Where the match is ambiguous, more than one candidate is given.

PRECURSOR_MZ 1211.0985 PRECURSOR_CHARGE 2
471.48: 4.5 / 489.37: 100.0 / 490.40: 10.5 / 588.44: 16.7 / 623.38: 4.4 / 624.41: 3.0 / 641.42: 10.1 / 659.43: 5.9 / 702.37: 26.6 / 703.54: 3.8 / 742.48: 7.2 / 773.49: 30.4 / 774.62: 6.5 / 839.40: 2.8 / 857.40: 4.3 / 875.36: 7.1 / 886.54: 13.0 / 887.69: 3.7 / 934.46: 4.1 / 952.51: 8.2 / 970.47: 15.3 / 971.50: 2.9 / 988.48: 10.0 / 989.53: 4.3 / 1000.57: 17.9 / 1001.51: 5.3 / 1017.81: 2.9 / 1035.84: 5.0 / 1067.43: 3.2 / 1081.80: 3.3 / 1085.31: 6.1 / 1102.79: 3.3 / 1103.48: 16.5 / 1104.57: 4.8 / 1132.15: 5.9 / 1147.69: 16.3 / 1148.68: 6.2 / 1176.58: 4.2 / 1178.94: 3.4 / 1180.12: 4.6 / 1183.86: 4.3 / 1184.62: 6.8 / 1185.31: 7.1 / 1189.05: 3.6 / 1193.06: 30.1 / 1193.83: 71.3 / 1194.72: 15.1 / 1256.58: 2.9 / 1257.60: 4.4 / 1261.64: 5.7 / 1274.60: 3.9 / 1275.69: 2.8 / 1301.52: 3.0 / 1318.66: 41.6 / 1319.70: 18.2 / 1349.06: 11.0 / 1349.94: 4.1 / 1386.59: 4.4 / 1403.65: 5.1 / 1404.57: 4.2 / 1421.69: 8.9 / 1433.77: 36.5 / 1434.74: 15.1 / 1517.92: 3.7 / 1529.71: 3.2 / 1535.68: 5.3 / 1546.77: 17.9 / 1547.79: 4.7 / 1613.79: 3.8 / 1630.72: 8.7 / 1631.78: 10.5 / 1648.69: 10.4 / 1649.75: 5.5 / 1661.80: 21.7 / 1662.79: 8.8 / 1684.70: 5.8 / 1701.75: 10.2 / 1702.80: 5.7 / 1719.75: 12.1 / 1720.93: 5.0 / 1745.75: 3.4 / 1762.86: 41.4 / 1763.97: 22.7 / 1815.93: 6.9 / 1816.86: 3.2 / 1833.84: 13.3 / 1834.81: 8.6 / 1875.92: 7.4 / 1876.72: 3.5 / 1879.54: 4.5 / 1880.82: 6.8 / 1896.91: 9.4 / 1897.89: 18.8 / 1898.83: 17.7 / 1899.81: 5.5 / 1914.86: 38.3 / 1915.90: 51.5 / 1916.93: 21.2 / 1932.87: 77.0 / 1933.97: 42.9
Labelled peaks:
y5+	489.37
y6+	588.44
y7+	702.37
y8+	773.49
y9+	886.54
y10+	1000.57
y11+	1147.69
y12+	1261.64
y13+	1318.66
y14+	1433.77
y15+	1546.77
y16+	1661.80
y17+	1762.86
y18+	1875.92
y22++	1132.15
b7+	659.43
b9+	875.36
b10+	988.48
b11+	1103.48
b13+	1274.60
b14+	1421.69
b15+	1535.68
b16+	1648.69
b17+	1719.75
b18+	1833.84
b19+	1932.87
y15-NH3+	1529.71
y17-NH3+	1745.75
b7-H2O+	641.42
b8-H2O+	742.48
b9-H2O+	857.40
b10-H2O+	970.47
b13-H2O+	1256.58
b13-NH3+	1257.60
b14-H2O+	1403.65
b16-H2O+	1630.72
b16-NH3+	1631.78
b17-H2O+	1701.75
b18-H2O+	1815.93
b19-H2O+	1914.86
b19-NH3+	1915.90
y5+ M+1	490.40
y7+ M+1	703.54
y8+ M+1	774.62
y9+ M+1	887.69
b10+ M+1	989.53
y10+ M+1	1001.51
b11+ M+1	1104.57
y11+ M+1	1148.68
b13+ M+1	1275.69
y13+ M+1	1319.70
y14+ M+1	1434.74
y15+ M+1	1547.79
b16+ M+1	1649.75
y16+ M+1	1662.79
b17+ M+1	1720.93
y17+ M+1	1763.97
b18+ M+1	1834.81
y18+ M+1	1876.72
b19-NH3+ M+1	1916.93
b19+ M+1	1933.97
Shortlist: {"GTTQGTITDIDGNFNLANVPSSAK": 0.99}
Modifications: none | Elemental formula: C102H165N29O39 | Calculated mass: 2420.1819 Da | Intensity explained: 75% | Bonds covered: 15 of 23 | Observed mass: 2420.182 Da

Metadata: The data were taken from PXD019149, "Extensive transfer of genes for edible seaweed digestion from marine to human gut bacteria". Organism(s): Bacteroides thetaiotaomicron. Bacteroides thetaiotaomicron strain 3731 was grown on seaweed-derived carrageenan or galactose as the sole carbon source, in triplicate. Soluble, secreted and membrane proteomes were enriched and analysed by LC-MS/MS to find proteins used in seaweed polysaccharide degradation. Proteolysis: trypsin. The mass spectrometer used was LTQ Orbitrap Classic, with CID as the fragmentation method. Fragment masses are of low resolution, good to about 0.5 m/z.